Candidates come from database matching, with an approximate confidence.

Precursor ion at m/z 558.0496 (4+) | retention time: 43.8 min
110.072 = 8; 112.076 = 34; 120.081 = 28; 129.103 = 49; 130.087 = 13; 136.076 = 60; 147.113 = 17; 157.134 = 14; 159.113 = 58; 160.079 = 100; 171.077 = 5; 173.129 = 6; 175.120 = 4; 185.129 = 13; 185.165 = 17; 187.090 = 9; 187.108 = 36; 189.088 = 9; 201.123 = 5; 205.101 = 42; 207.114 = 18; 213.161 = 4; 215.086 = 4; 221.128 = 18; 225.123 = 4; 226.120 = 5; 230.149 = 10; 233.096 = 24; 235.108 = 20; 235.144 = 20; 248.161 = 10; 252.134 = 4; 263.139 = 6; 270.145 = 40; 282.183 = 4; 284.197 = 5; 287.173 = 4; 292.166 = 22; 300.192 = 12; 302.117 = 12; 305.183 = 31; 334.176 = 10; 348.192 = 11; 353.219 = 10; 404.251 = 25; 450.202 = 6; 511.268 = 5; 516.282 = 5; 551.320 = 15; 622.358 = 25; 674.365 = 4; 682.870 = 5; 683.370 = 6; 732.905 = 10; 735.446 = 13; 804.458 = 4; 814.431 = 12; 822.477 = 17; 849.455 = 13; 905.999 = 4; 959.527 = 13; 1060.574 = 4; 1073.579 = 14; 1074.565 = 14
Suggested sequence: MTSVIAYVYKNHSLAFVGTK, secure, 99%
PTMs: none
Molecular formula: C103H161N25O28S
Monoisotopic mass: 2228.1664 Da
Protein: Plexin-A4 (PLXNA4, Q9HCM2)
Protein positions: 432-451
Species: Homo sapiens
Order not shown by the fragments: M1-T2, S3-V4, A6-V8, Y9-K10
Annotated peaks: {"immonium H": 110.07, "immonium F": 120.08, "y1-H2O+": 129.10, "y1-NH3+": 130.09, "immonium Y": 136.08, "y1+": 147.11, "a2+": 205.10, "b2-H2O+": 215.09, "y2-H2O+": 230.15, "b2+": 233.10, "y2+": 248.16, "internal SVI-H2O": 282.18, "internal VIA": 284.20, "y3-H2O+": 287.17, "internal SVI": 300.19, "b3-H2O+": 302.12, "y3+": 305.18, "internal AYV": 334.18, "internal IAY": 348.19, "y4+": 404.25, "y5+": 551.32, "y6+": 622.36, "y12-NH3++": 674.37, "y12++": 682.87, "y12++ isotope": 683.37, "y7+": 735.45, "y8-H2O+": 804.46, "y8+": 822.48, "y15++": 849.46, "y16++": 906.00, "y9+": 959.53, "y10+": 1073.58}

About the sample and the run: This one is from Homo sapiens. Digestion of the proteins employed trypsin. Fragmentation technique: HCD.